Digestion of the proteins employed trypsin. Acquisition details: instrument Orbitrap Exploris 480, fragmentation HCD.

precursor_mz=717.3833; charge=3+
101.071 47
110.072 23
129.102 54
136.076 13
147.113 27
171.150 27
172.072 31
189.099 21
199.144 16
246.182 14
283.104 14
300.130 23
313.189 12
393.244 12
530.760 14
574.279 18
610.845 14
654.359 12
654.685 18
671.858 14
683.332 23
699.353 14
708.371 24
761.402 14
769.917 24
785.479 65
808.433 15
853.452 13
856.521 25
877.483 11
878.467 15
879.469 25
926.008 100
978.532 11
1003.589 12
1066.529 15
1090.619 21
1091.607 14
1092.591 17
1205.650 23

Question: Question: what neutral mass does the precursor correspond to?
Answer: 2149.128 Da, from (m/z − 1.00728) × 3.

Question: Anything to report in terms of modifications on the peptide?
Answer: No.

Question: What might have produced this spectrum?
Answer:
- GNQPSKPVHDSFAPLTEVVK: 0.99

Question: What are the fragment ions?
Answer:
* 101.07 = immonium Q
* 110.07 = immonium H
* 129.10 = y1-H2O
* 147.11 = y1
* 171.15 = int. VV-CO
* 172.07 = b2
* 199.14 = int. VV
* 246.18 = y2
* 283.10 = b3-NH3
* 300.13 = b3
* 313.19 = int. PSK
* 393.24 = y7²⁺
* 530.76 = b10²⁺
* 574.28 = b11²⁺
* 671.86 = y12²⁺
* 683.33 = b13²⁺
* 761.40 = y14-NH3²⁺
* 769.92 = y14²⁺
* 785.48 = y7
* 808.43 = b8
* 856.52 = y8
* 877.48 = y16²⁺
* 926.01 = y17²⁺
* 1003.59 = y9
* 1090.62 = y10
* 1205.65 = y11

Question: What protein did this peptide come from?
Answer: Coenzyme F420 hydrogenase subunit gamma (fruG, Q6LXG7, Methanococcus maripaludis), residues 99 to 118.